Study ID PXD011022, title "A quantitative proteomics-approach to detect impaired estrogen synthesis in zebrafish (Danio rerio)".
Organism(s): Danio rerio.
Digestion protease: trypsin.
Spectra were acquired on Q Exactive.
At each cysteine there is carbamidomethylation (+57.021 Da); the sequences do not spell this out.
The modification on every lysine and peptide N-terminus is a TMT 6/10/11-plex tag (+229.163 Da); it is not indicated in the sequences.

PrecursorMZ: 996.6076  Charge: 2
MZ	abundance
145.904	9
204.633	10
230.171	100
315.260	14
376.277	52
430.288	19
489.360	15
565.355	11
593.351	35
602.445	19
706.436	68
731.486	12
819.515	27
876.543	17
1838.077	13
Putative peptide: ISYLLGLNSAELLK
ID confidence: 99%
Other candidates: none in contention
Formula: C87[13C]8H160N18[15N]2O25
Cleavages seen: 9 of 13
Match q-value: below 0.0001
Protein match: Myosin heavy chain 4 (myhc4, A2BGX6)
Order not shown by the fragments: I1-S2, L7-A10
Peak annotations: cleaved tag 230.171; a1 315.260; y1 376.277; b2 430.288; y2 489.360; a3 565.355; b3 593.351; y3 602.445; b4 706.436; y4 731.486; b5 819.515; b6 876.543